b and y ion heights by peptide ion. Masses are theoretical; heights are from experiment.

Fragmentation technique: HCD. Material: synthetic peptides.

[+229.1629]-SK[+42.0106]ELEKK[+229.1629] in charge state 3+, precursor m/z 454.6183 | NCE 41
317.20/8 (b(1))
376.28/100 (y(1))
487.31/49 (b(2))
504.37/31 (y(2))
616.35/81 (b(3))
633.41/17 (y(3))
729.43/10 (b(4))
858.48/6 (b(5))

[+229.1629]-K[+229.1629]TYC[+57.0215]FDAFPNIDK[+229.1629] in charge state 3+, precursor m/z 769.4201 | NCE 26
344.74/2 (b(2)(2+))
376.28/14 (y(1))
408.24/40 (y(5)(2+))
426.27/2 (b(3)(2+))
481.78/10 (y(6)(2+))
491.30/11 (y(2))
506.29/4 (b(4)(2+))
579.82/4 (b(5)(2+))
604.39/6 (y(3))
637.34/42 (b(6)(2+))
672.85/49 (b(7)(2+))
718.43/8 (y(4))
746.39/100 (b(8)(2+))
794.92/3 (b(9)(2+))
815.48/67 (y(5))
851.94/6 (b(10)(2+))
908.48/5 (b(11)(2+))
962.55/6 (y(6))
965.99/10 (b(12)(2+))
1033.59/9 (y(7))
1148.61/2 (y(8))
1273.67/3 (b(6))
1295.68/1 (y(9))
1344.70/6 (b(7))
1491.77/17 (b(8))

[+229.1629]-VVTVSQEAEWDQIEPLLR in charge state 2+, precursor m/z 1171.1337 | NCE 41
175.12/47 (y(1))
288.20/8 (y(2))
329.24/100 (b(1))
428.31/71 (b(2))
498.34/86 (y(4))
529.35/65 (b(3))
628.42/22 (b(4))
715.46/13 (b(5))
843.51/7 (b(6))
868.53/51 (y(7))
972.56/17 (b(7))
983.55/8 (y(8))
1169.63/10 (y(9))
1172.64/10 (b(9))
1369.71/11 (y(11))

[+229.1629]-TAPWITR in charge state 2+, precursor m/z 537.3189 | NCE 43
175.12/78 (y(1))
276.17/13 (y(2))
331.22/37 (b(1))
389.25/6 (y(3))
402.26/100 (b(2))
499.31/14 (b(3))
575.33/7 (y(4))
672.38/26 (y(5))
685.39/69 (b(4))
743.42/20 (y(6))
798.47/10 (b(5))

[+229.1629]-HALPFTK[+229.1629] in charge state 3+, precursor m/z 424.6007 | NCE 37
184.12/7 (b(1)(2+))
219.64/7 (b(2)(2+))
276.18/3 (b(3)(2+))
361.23/4 (y(4)(2+))
367.23/65 (b(1))
376.28/34 (y(1))
438.27/100 (b(2))
477.32/77 (y(2))
551.35/47 (b(3))
624.39/46 (y(3))
721.44/20 (y(4))

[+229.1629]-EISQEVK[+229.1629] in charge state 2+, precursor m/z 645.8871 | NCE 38
359.21/100 (b(1))
376.28/76 (y(1))
472.30/42 (b(2))
475.34/44 (y(2))
559.33/22 (b(3))
604.39/20 (y(3))
687.39/23 (b(4))
732.45/13 (y(4))
816.43/47 (b(5))
819.48/48 (y(5))
915.50/25 (b(6))
932.56/31 (y(6))

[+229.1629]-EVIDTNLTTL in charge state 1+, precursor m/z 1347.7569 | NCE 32
359.21/67 (b(1))
458.28/82 (b(2))
571.37/53 (b(3))
686.39/100 (b(4))
787.44/25 (b(5))
901.48/48 (b(6))
1014.57/24 (b(7))
1115.61/6 (b(8))

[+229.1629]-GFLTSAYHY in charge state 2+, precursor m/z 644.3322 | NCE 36
182.08/3 (y(1))
287.19/3 (b(1))
319.14/46 (y(2))
434.26/16 (b(2))
482.20/3 (y(3))
547.34/18 (b(3))
553.80/4 (b(8)(2+))
640.27/1 (y(5))
648.39/22 (b(4))
735.42/58 (b(5))
806.46/100 (b(6))
969.52/55 (b(7))

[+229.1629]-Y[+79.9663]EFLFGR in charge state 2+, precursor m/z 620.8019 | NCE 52
175.12/85 (y(1))
232.14/31 (y(2))
379.21/19 (y(3))
473.20/72 (b(1))
492.29/9 (y(4))
602.24/100 (b(2))
639.36/9 (y(5))
749.31/28 (b(3))
768.40/2 (y(6))
862.39/2 (b(4))

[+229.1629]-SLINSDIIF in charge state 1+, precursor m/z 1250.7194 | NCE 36
317.20/33 (b(1))
430.29/46 (b(2))
543.37/27 (b(3))
657.41/18 (b(4))
744.45/7 (b(5))
859.47/100 (b(6))
972.56/13 (b(7))
1085.64/4 (b(8))

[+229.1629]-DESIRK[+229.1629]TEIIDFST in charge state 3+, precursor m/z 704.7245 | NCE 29
120.07/31 (y(1))
207.10/31 (y(2))
345.20/23 (b(1))
474.24/8 (b(2))
561.27/8 (b(3))
709.41/31 (b(8)(2+))
765.95/23 (b(9)(2+))
819.97/15 (y(12)(2+))
822.49/15 (b(10)(2+))
880.00/100 (b(11)(2+))
884.49/31 (y(13)(2+))
953.54/31 (b(12)(2+))
997.05/15 (b(13)(2+))